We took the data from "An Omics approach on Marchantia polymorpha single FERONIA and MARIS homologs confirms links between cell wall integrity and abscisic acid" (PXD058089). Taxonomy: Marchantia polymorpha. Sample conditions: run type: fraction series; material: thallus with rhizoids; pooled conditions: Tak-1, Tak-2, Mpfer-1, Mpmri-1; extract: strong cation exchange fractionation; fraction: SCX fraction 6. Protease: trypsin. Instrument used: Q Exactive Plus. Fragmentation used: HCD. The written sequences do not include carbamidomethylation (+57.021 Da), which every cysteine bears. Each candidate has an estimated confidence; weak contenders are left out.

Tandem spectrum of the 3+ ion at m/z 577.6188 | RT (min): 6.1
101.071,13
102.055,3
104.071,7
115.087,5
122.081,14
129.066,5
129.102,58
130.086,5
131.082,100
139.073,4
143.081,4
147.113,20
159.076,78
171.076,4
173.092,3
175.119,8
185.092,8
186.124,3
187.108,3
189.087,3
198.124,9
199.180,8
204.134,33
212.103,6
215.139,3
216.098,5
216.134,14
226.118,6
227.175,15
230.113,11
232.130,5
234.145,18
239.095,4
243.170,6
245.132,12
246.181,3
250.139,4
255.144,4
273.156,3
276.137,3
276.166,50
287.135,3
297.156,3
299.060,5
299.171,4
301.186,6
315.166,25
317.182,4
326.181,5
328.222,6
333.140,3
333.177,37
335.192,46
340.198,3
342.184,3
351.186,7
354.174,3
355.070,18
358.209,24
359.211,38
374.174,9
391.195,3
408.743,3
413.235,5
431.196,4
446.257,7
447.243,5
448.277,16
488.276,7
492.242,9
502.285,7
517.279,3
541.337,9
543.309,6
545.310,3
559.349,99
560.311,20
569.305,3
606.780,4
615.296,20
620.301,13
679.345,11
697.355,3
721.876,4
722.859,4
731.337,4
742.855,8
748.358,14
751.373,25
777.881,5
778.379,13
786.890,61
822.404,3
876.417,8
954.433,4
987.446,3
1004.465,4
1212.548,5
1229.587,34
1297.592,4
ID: SAAGSKPQQQQQTDTR [0.99]
Modifications: none
Molecular formula: C68H115N25O28
Monoisotopic mass: 1729.8343 Da
Error: +0.1 ppm
Matched intensity: 44%
Cleavages seen: 13 of 15
Observed mass: 1729.835 Da
Residues whose order the peaks leave open: P7-Q9
Peak assignments:
a2 131.082
b2 159.076
y14++ 786.890
y2 276.166
y10 1229.587
y13++ 751.373
y10++ 615.296
internal-SK 216.134
y6 748.358
y14-NH3++ 778.379
y5 620.301
imm(Q) 101.071
y11++ 679.345
b3 230.113
y4 492.242
internal-PQ-CO 198.124
y7 876.417
y1 175.119
y13-NH3++ 742.855
b3-H2O 212.103
internal-PQ 226.118
y14-H2O++ 777.881
internal-AGS 216.098
internal-AA-CO 115.087
internal-AG 129.066
y10-NH3++ 606.780
y6-NH3 731.337
y12++ 722.859
internal-GSK-H2O 255.144
internal-AA 143.081
b4 287.135
internal-PQQ 354.174
internal-GSK 273.156
y15++ 822.404
y8-NH3 987.446
y3 391.195